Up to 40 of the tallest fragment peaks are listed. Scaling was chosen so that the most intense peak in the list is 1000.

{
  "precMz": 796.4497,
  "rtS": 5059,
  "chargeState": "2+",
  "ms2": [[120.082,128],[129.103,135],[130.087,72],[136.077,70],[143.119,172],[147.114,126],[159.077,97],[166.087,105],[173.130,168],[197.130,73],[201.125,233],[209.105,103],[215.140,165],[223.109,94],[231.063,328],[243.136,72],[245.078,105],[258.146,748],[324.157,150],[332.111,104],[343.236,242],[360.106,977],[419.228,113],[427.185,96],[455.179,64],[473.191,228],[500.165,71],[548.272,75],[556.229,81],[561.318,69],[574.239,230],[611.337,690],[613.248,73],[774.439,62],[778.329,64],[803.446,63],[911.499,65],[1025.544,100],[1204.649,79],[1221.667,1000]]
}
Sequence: SLGIPVNHLIEGSQK
Posterior probability: 99%
Alternative assignments: nothing close
Modifications: none | Chemical formula: C70H118N20O22 | Intensity explained: 53% | Protein's organism: Homo sapiens | Precursor neutral mass: 1590.885 Da
Peak assignments:
| m/z | ion |
|---|---|
| 1221.667 | y11 |
| 258.146 | b3 |
| 611.337 | y11++ |
| 201.125 | b2 |
| 173.130 | a2 |
| 215.140 | IE-CO internal |
| 129.103 | y1-H2O |
| 147.114 | y1 |
| 419.228 | y4 |
| 1025.544 | y9 |
| 1204.649 | y11-NH3 |
| 548.272 | y5 |
| 197.130 | PV internal |
| 243.136 | IE internal |
| 130.087 | y1-NH3 |
| 561.318 | PVNHL internal |
| 911.499 | y8 |
| 774.439 | y7 |

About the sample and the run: Sample: Homo sapiens. Sample details: material: saliva; clinical group: healthy; fraction: 6. Fragment ions were generated by HCD.